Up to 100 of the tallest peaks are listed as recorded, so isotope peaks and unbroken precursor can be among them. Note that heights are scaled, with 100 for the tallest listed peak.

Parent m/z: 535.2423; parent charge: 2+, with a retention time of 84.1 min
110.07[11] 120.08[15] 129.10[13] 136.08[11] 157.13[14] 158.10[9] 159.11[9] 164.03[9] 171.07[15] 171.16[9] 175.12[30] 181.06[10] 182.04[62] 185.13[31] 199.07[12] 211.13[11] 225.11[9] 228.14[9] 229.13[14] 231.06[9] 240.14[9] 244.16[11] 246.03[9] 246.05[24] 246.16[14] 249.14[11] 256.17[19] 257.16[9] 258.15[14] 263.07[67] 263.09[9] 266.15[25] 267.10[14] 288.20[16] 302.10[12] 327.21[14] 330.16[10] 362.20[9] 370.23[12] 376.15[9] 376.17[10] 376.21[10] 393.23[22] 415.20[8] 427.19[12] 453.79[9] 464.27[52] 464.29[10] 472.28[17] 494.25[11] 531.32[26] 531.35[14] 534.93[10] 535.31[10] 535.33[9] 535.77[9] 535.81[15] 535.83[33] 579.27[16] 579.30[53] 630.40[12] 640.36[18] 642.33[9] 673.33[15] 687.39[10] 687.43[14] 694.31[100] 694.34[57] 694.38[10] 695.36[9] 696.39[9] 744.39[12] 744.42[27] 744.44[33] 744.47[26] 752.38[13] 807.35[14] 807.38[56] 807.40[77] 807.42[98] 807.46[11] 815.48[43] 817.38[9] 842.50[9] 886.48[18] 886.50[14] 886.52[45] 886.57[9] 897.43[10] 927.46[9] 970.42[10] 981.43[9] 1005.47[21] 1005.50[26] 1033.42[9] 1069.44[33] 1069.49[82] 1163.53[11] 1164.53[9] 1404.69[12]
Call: DM(+15.99)IDDAFAR (secure, 99%)
Molecular formula: C44H68N12O17S | Calculated mass: 1068.4546 Da | Matched intensity: 25% | Protein: Matrix metalloproteinase-9 (Mmp9, P41245) | Location: 135-143
Labelled peaks: 120.08 [imm. F], 158.10 [y1-NH3], 175.12 [y1], 199.07 [b2-CH4SO], 229.13 [y2-NH3], 246.16 [y2], 263.07 [b2], 302.10 [internal DDA], 376.15 [b3], 376.21 [y3-NH3], 393.23 [y3], 427.19 [b4-CH4SO], 464.27 [y4], 579.30 [y5], 694.31 [y6], 807.40 [y7]

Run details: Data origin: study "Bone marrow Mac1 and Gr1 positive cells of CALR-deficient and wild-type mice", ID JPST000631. Species of origin: Mus musculus. The sample: material: bone marrow Mac1+ Gr1+ cells; genotype: hematopoietic Calr knockout (Mx-cre;Calr f/-). Proteolysis: trypsin. Instrument used: TripleTOF 5600.